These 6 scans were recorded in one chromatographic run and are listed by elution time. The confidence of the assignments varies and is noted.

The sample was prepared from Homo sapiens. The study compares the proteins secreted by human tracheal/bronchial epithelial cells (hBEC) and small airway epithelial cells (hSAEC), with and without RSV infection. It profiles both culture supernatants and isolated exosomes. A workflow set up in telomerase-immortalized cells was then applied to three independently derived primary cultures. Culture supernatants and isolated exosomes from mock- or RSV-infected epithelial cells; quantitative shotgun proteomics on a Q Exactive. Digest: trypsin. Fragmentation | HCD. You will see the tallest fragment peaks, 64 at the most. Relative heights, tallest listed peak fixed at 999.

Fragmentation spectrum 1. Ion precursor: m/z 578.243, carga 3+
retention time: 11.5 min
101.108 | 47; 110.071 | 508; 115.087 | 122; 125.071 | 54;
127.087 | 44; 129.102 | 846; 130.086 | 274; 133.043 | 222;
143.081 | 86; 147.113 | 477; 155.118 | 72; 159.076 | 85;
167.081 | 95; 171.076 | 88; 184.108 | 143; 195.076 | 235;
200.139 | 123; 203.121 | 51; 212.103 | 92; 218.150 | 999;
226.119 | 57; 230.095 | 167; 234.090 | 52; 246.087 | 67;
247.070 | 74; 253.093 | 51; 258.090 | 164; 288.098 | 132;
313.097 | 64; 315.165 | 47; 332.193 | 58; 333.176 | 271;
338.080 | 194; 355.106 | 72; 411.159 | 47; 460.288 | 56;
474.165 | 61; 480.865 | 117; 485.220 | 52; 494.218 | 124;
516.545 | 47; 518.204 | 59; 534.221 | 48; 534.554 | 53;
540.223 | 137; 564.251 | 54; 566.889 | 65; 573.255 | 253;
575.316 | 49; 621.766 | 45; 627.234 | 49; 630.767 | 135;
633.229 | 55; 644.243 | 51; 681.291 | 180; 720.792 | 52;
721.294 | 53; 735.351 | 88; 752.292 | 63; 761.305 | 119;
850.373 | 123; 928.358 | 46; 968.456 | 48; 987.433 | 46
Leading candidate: NPC(cam)TDGTHDC(cam)N(deam)KNAK
Conf.: moderate
Other possibilities: NPC(cam)TDGTHDC(cam)NKN(deam)AK [very weak]
Marked peaks for the first candidate:
  101.108 imm. K
  110.071 imm. H
  129.102 y1-H2O
  130.086 y1-NH3
  133.043 imm. C(cam)
  147.113 y1
  159.076 internal GT
  184.108 a2
  195.076 b2-NH3
  200.139 y2-H2O
  212.103 b2
  218.150 y2
  230.095 internal PC(cam)-CO
  253.093 internal HD
  258.090 internal PC(cam)
  315.165 y3-NH3
  332.193 y3
  355.106 b3-NH3
  460.288 y4
  474.165 internal PC(cam)TD
  494.218 y8++
  518.204 internal C(cam)N(deam)KN
  540.223 y14+++
  564.251 y10-H2O++
  573.255 y10++
  575.316 y5
  621.766 y11-H2O++
  630.767 y11++
  681.291 y12++
  735.351 y6
  761.305 y13++
  850.373 y7
  987.433 y8

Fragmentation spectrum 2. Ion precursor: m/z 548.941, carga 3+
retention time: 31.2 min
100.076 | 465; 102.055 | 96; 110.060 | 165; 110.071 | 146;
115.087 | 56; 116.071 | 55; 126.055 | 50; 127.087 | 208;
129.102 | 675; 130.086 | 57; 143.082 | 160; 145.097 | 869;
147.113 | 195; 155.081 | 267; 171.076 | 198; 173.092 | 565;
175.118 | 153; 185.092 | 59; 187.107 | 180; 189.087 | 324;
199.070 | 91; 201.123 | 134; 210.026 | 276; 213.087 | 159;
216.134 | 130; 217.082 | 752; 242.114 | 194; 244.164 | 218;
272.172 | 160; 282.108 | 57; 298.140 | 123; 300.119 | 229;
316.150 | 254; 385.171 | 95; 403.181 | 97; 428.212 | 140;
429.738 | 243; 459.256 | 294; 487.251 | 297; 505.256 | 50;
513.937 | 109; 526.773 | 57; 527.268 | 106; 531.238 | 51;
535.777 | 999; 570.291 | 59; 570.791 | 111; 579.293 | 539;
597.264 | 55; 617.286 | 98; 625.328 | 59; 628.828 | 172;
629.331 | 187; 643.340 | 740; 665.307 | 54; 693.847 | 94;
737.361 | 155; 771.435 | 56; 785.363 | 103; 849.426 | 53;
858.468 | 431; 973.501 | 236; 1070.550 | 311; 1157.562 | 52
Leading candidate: ATSEVSPN(deam)SKPSPNTK
Conf.: very strong
Mods: deamidation on N8
Molecular formula: C68H113N19O28
Calculated mass: 1643.8002 Da
Marked peaks:
  102.055 imm. E
  116.071 y2-NH3++
  129.102 y1-H2O
  130.086 y1-NH3
  145.097 a2
  147.113 y1
  155.081 b2-H2O
  171.076 internal TS-H2O
  173.092 b2
  185.092 internal SP
  187.107 internal VS
  189.087 internal TS
  199.070 internal SE-H2O
  213.087 internal PN(deam)
  216.134 internal SK
  217.082 internal SE
  242.114 b3-H2O
  282.108 internal SPN(deam)-H2O
  298.140 internal SEV-H2O
  300.119 internal SPN(deam)
  316.150 internal SEV
  403.181 internal SEVS
  428.212 internal PN(deam)SK
  429.738 y8++
  459.256 y4
  487.251 y9++
  526.773 y10-H2O++
  527.268 y10-NH3++
  535.777 y10++
  570.291 y11-H2O++
  579.293 y11++
  625.328 y6-H2O
  628.828 y12++
  629.331 y12++ M+1
  643.340 y6
  771.435 y7
  858.468 y8
  973.501 y9
  1070.550 y10

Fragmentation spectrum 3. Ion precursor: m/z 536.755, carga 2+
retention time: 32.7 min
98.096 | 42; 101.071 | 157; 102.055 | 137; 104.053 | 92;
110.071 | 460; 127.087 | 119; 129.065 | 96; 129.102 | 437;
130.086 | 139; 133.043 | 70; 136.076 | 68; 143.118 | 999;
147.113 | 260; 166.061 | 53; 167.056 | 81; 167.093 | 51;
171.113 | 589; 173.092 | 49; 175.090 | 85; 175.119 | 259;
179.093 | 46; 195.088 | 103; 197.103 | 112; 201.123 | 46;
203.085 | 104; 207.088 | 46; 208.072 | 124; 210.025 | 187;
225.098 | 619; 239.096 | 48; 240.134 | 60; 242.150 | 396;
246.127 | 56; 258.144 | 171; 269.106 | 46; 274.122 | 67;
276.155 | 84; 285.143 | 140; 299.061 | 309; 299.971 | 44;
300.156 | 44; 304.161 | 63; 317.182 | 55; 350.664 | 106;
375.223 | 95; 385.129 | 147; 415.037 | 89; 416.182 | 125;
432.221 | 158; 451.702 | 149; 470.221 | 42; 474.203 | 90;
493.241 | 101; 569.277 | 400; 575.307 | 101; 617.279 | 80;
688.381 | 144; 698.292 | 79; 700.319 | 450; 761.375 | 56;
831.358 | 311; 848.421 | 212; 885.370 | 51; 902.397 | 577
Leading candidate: AVAMMHQER
Conf.: very strong
Mods: none
Molecular formula: C43H73N15O13S2
Calculated mass: 1071.4954 Da
Marked peaks:
  101.071 imm. Q
  102.055 imm. E
  104.053 imm. M
  110.071 imm. H
  143.118 a2
  171.113 b2
  175.090 internal AM-CO
  175.119 y1
  203.085 internal AM
  242.150 b3
  269.106 internal MH
  285.143 y4++
  304.161 y2
  350.664 y5++
  416.182 y6++
  432.221 y3
  451.702 y7++
  569.277 y4
  700.319 y5
  831.358 y6
  885.370 y7-NH3
  902.397 y7

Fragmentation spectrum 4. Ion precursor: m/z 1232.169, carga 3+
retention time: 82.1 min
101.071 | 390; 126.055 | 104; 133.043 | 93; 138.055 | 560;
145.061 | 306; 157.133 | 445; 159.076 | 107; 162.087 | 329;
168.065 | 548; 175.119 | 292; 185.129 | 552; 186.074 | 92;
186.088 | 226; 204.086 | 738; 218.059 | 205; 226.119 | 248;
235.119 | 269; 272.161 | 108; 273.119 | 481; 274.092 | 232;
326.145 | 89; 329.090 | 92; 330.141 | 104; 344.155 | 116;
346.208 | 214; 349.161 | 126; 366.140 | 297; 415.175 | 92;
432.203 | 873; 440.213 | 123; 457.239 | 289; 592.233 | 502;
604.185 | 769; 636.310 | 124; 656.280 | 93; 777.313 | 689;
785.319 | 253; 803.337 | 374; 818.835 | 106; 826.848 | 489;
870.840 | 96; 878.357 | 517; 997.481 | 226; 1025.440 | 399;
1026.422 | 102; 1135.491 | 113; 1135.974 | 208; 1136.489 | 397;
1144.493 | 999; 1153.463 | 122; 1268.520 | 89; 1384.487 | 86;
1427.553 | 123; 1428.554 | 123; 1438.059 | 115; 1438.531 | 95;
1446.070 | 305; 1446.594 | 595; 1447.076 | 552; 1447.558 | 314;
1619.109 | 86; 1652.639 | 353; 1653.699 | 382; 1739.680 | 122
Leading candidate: LASGQGC(cam)EPC(cam)AC(cam)DPHNSLSPQC(cam)NQFTGQC(cam)PC(cam)R as its M+1 isotope
Conf.: strong
Mods: carbamidomethylation on C7, carbamidomethylation on C10, carbamidomethylation on C12, carbamidomethylation on C22, carbamidomethylation on C29 and carbamidomethylation on C31
Molecular formula: C145H225N49O53S6
Calculated mass: 3692.4742 Da
Marked peaks:
  101.071 imm. Q
  133.043 imm. C(cam)
  145.061 internal SG
  157.133 a2
  159.076 internal AS
  175.119 y1
  185.129 b2
  186.088 internal GQ
  218.059 internal GC(cam)
  226.119 internal PQ
  235.119 internal PH
  272.161 b3
  273.119 internal SGQ
  330.141 internal SGQG
  344.155 internal ASGQ
  349.161 internal PHN
  415.175 y3-NH3
  432.203 y3
  440.213 b5-NH3
  457.239 b5
  592.233 y4
  604.185 internal PC(cam)AC(cam)D
  636.310 internal PHNSLS
  656.280 b7-H2O
  777.313 y6
  785.319 b8-H2O
  803.337 b8
  826.848 y13++
  878.357 y7
  1025.440 y8
  1135.491 y9-H2O
  1135.974 y19-NH3++
  1136.489 y9-H2O M+1
  1144.493 y19++
  1427.553 y11
  1428.554 y11 M+1
  1446.070 y24++
  1619.109 y27++
  1739.680 y14

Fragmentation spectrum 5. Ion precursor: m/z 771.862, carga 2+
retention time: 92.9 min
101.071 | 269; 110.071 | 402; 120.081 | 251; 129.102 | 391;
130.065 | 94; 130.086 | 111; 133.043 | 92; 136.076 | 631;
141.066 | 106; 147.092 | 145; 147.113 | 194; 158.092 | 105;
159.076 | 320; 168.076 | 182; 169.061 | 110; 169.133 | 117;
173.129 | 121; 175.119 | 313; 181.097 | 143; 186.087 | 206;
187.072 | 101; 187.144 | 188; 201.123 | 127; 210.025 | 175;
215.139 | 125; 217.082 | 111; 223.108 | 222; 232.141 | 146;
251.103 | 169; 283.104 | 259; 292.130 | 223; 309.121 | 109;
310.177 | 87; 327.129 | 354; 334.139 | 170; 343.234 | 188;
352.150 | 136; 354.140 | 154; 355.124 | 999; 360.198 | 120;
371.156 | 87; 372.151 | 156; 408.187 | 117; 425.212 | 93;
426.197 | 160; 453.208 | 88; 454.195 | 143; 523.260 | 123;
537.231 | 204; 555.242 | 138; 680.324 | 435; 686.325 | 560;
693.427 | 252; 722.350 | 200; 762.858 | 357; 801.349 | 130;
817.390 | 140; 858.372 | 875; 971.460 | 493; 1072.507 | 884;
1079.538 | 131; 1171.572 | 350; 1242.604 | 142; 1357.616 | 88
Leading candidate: QGN(deam)AVTLGDYYQGR
Conf.: very strong
Mods: deamidation on N3
Molecular formula: C66H99N19O24
Calculated mass: 1541.7110 Da
Marked peaks:
  101.071 a1
  136.076 imm. Y
  158.092 a2
  159.076 internal N(deam)A-CO
  168.076 b2-H2O
  169.061 b2-NH3
  173.129 internal VT-CO
  175.119 y1
  186.087 b2
  187.072 internal N(deam)A
  187.144 internal TL-CO
  201.123 internal VT
  215.139 internal TL
  232.141 y2
  283.104 b3-H2O
  292.130 internal YQ
  354.140 b4-H2O
  355.124 b4-NH3
  360.198 y3
  372.151 b4
  453.208 b5-H2O
  454.195 b5-NH3
  523.260 y4
  555.242 b6-NH3
  686.325 y5
  762.858 precursor-H2O++
  801.349 y6
  858.372 y7
  971.460 y8
  1072.507 y9
  1171.572 y10
  1242.604 y11

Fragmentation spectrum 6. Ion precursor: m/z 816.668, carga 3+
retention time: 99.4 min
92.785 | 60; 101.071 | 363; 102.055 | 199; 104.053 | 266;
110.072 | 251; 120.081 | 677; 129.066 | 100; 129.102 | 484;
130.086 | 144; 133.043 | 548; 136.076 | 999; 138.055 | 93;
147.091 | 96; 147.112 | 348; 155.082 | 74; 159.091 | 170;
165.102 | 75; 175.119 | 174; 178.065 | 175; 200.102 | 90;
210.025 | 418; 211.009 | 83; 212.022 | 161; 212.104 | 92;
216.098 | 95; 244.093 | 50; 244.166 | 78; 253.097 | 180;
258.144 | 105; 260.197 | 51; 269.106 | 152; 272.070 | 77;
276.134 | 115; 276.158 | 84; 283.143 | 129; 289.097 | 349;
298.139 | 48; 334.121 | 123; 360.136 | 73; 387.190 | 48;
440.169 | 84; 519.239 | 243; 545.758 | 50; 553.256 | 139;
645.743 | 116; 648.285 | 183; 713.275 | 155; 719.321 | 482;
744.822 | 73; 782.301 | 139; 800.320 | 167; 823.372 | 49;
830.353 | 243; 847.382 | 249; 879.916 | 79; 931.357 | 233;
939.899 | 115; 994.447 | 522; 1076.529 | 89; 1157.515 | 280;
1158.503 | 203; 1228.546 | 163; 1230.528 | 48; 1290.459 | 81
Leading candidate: MHGNLC(cam)SMC(cam)QAYFQAENEEK as its M+1 isotope
Conf.: strong
Mods: carbamidomethylation on C6 and carbamidomethylation on C9
Molecular formula: C100H151N29O35S4
Calculated mass: 2445.9810 Da
Marked peaks:
  101.071 imm. Q
  102.055 imm. E
  104.053 imm. M
  110.072 imm. H
  120.081 imm. F
  129.102 y1-H2O
  130.086 y1-NH3
  133.043 imm. C(cam)
  136.076 imm. Y
  147.112 y1
  200.102 internal QA
  216.098 internal EN-CO
  244.093 internal EN
  258.144 y2-H2O
  269.106 b2
  276.134 internal FQ
  276.158 y2
  289.097 internal C(cam)Q
  360.136 internal C(cam)QA
  387.190 y3-H2O
  440.169 b4
  519.239 y4
  553.256 b5
  645.743 b11++
  648.285 y5
  713.275 b6
  719.321 y6
  782.301 b7-H2O
  800.320 b7
  830.353 y7-NH3
  847.382 y7
  931.357 b8
  994.447 y8
  1157.515 y9
  1228.546 y10
  1290.459 b11